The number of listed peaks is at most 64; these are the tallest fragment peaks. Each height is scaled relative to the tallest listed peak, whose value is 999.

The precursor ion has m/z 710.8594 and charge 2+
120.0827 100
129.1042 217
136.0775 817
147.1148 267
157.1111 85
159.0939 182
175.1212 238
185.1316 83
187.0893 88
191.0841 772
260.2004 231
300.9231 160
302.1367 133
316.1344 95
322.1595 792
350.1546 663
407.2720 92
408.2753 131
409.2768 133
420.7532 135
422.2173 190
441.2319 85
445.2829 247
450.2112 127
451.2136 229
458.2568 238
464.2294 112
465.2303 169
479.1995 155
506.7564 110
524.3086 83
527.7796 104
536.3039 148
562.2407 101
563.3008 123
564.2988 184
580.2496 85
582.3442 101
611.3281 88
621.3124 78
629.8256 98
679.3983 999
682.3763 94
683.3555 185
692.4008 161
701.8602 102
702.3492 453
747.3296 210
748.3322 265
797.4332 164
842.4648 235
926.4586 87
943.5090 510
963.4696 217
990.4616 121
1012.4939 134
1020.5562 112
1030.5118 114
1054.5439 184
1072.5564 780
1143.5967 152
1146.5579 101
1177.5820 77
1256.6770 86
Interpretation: RSPSSVGYEPWR (0.80)
Observed mass: 1419.704 Da
Matched peaks:
imm Y: 136.08
parent-NH3 2+: 702.35
y3: 458.26
y1: 175.12
b9: 963.47
imm W: 159.09
parent-H2O 2+: 701.86
y3-NH3: 441.23
y10: 1177.58

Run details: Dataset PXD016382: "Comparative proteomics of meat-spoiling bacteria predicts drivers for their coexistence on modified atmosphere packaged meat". Sample details: material: bacterial cells; medium: meat simulation medium; time: exponential growth phase. The digesting enzyme was trypsin. Mass spectrometer: Q Exactive HF-X. Fragmentation method: HCD.